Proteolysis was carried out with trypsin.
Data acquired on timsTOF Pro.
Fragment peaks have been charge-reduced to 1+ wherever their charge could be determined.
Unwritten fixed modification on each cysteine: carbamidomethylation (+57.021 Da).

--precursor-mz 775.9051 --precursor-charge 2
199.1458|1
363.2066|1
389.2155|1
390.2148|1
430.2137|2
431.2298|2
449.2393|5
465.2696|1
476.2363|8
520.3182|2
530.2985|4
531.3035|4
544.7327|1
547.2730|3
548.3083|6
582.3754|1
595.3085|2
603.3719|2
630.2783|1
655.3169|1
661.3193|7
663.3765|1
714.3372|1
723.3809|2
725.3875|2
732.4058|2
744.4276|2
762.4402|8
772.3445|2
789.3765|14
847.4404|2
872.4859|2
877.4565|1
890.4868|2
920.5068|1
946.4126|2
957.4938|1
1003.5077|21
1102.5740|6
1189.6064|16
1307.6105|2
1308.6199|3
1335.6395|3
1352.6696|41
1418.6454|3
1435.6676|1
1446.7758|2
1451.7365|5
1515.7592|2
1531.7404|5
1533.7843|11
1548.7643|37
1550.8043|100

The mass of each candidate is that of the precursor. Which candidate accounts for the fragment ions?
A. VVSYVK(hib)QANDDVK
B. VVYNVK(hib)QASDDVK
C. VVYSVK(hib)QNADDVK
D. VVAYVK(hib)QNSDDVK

C, namely VVYSVK(hib)QNADDVK. Count the b and y ions that match: 12 for A, 6 for B, 14 for C and 4 for D.

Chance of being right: 0.90
Assigned peaks:
ion	m/z
b2	199.1458
b4-H2O	431.2298
b4	449.2393
y4	476.2363
b5-H2O	530.2985
y5	547.2730
b5	548.3083
y10++	595.3085
y6	661.3193
b6-H2O	744.4276
b6	762.4402
y7-NH3	772.3445
y7	789.3765
b7-H2O	872.4859
y8	1003.5077
y9	1102.5740
y10	1189.6064
y11-NH3	1335.6395
y11	1352.6696
y12	1451.7365
p	1550.8043